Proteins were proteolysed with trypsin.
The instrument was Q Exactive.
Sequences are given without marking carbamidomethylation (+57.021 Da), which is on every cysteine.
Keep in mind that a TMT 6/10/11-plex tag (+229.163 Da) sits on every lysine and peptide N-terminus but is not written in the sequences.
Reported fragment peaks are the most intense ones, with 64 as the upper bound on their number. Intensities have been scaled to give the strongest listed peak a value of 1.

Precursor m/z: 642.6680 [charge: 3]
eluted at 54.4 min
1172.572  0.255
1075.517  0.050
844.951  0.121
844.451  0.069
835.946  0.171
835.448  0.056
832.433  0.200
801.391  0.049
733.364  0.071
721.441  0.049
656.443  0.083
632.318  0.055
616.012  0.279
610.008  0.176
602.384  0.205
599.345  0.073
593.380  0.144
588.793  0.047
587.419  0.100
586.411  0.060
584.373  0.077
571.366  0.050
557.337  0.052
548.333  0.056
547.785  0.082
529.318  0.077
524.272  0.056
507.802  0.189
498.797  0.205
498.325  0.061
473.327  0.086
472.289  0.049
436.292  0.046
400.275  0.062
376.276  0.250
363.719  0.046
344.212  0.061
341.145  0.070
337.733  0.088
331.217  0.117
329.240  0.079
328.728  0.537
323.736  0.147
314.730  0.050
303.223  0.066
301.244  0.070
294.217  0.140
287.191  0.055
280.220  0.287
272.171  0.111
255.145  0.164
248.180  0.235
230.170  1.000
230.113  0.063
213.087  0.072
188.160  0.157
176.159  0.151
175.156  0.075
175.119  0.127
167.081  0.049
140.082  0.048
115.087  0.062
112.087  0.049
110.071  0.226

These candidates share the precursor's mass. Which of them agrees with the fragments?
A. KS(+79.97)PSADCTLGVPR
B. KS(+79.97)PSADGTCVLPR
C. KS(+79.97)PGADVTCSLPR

C, peptide KS(+79.97)PGADVTCSLPR. Matched fragment ions of the b and y series: 6 for A, 6 for B and 10 for C.

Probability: 99%
Annotation: 230.17 cleaved tag, 328.73 b2-H3PO4++, 1172.57 y11, 498.80 b6-H3PO4++, 832.43 y7, 610.01 precursor-H3PO4+++, 255.15 y2-NH3, 294.22 b1++, 175.12 y1, 272.17 y2, 656.44 b2-H3PO4, 547.79 b6++, 733.36 y6, 341.15 int(PGAD), 548.33 b7-H3PO4++, 632.32 y5, 1075.52 y10, 112.09 immonium R-NH3, 472.29 y4